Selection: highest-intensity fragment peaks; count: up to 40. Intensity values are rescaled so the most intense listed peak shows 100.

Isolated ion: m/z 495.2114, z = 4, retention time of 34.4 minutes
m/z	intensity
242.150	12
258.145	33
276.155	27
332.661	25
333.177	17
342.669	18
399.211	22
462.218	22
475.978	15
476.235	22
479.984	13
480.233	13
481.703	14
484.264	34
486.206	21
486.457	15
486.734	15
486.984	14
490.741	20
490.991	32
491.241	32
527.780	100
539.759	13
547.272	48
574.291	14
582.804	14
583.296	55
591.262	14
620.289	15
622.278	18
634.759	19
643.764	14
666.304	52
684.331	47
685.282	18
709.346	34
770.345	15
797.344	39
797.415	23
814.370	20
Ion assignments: 258.15 -> b3; 276.16 -> y2; 333.18 -> y3; 462.22 -> y4; 591.26 -> y5
Sequences that fit:
1. GSLESPATDVFGSTEEGEK with a calcium ion in place of two protons (+37.947 Da) (unlocalised) - 40%

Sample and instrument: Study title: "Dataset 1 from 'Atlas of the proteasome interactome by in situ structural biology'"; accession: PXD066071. Biological source: Homo sapiens. Recorded for this sample: treatment: in situ SDA crosslinking with UV; fraction: SEC fraction 7. Proteolysis was carried out with trypsin. The mass spectrometer used for acquisition was Orbitrap Eclipse.